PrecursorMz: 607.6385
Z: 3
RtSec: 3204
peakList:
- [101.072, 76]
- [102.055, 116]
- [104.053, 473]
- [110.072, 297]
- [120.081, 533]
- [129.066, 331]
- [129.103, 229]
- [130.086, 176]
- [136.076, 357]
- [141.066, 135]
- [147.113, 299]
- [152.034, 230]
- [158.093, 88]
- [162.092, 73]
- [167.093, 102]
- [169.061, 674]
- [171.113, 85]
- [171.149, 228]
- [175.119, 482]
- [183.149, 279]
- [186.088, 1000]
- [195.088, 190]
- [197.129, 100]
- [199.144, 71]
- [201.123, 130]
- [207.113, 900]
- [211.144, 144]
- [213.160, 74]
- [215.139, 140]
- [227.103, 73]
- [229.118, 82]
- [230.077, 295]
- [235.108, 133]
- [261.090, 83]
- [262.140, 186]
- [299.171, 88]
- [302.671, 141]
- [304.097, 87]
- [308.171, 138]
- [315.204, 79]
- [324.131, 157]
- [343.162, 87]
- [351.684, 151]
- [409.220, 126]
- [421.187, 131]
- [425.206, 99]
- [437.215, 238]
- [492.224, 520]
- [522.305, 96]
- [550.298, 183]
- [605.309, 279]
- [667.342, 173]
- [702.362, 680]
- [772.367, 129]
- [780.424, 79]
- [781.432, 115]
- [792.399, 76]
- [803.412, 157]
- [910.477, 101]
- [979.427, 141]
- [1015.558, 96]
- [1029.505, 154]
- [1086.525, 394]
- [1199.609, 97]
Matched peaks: y1 +R at 175.12 | y3 +MD at 421.19 | y4 +A at 492.22 | y5 +L at 605.31 | y6 +P at 702.36 | y6 2+ at 351.68 | y7 +T at 803.41 | y9 +PE at 1029.51 | y10 +G at 1086.53 | y11 +L at 1199.61 | b2 +GQ at 186.09 | b3 +L at 299.17 | b8 at 792.40 | b2-NH3 at 169.06 | a2 at 158.09 | internal GH-CO at 167.09 | internal LG at 171.11 | internal PL-CO at 183.15 | internal GH at 195.09 | internal PL at 211.14 | internal PE at 227.10 | internal GHL at 308.17 | internal EGH at 324.13 | internal PETP at 425.21 | internal LEGH at 437.22 | immonium Q at 101.07 | immonium E at 102.06 | immonium M at 104.05 | immonium H at 110.07
Hits:
1) GQLEGHLGPETPLAMDR | very strong, 99%
Modified residues: none
Theoretical neutral mass: 1819.8887 Da
Error: +2.7 ppm
Matched intensity: 54%
Bonds covered: 11 of 16
Precursor neutral mass: 1819.894 Da

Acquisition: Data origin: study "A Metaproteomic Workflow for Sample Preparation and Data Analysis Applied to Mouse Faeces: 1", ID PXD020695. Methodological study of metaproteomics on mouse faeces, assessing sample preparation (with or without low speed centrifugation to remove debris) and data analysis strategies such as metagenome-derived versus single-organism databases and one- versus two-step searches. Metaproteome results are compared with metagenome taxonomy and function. Conditions of this sample: organism: mouse gut metagenome; material: faeces. Enzyme used for proteolysis: trypsin. Instrument used: Q Exactive HF. Fragmentation used: HCD.